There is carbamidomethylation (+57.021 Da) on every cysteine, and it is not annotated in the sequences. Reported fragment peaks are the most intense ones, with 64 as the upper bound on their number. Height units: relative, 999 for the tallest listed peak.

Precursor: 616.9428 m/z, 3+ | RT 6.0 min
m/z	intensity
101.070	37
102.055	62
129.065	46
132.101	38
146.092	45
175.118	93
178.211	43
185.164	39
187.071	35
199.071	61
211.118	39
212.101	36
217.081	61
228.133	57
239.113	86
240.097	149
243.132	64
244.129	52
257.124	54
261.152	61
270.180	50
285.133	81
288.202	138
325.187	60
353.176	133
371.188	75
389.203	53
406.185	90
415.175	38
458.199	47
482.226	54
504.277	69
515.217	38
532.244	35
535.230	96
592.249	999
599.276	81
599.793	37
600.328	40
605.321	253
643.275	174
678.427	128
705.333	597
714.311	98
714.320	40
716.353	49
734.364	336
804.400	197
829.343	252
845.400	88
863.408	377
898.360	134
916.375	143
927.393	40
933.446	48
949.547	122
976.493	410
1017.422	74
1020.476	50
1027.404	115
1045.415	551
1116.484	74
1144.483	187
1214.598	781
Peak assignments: 175.118 -> y1+, 406.185 -> y3+, 535.230 -> y4+, 592.249 -> y5+, 705.333 -> y6+, 804.400 -> y7+, 933.446 -> y8+, 1020.476 -> y9+, 458.199 -> b4+, 515.217 -> b5+, 643.275 -> b6+, 714.320 -> b7+, 829.343 -> b8+, 415.175 -> b8++, 916.375 -> b9+, 1045.415 -> b10+, 1144.483 -> b11+, 211.118 -> b2-NH3+, 898.360 -> b9-H2O+, 1027.404 -> b10-H2O+, 1017.422 -> a10+, 1116.484 -> a11+, 187.071 -> int. AD, 199.071 -> int. SE-H2O, 217.081 -> int. SE, 270.180 -> int. VLG, 101.070 -> Q immonium, 102.055 -> E immonium
Match: ARDDGQADSEVLGECAR (99%)
Modifications: only the fixed ones
Calculated mass: 1847.8068 Da
Error: -0.1 ppm
Explained intensity: 50%
Bond coverage: 12 of 16
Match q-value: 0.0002
Likely co-fragmented peptide: QQLEETSEIR [z=2] - 257.124 -> b2+, 288.202 -> y2+, 504.277 -> y4+, 605.321 -> y5+, 734.364 -> y6+, 863.408 -> y7+, 976.493 -> y8+

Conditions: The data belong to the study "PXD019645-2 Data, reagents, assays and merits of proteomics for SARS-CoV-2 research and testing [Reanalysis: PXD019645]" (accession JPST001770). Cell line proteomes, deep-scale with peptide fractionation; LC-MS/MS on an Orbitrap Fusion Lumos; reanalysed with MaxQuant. The protein sample was treated with trypsin for digestion. Recorded on Orbitrap Fusion Lumos.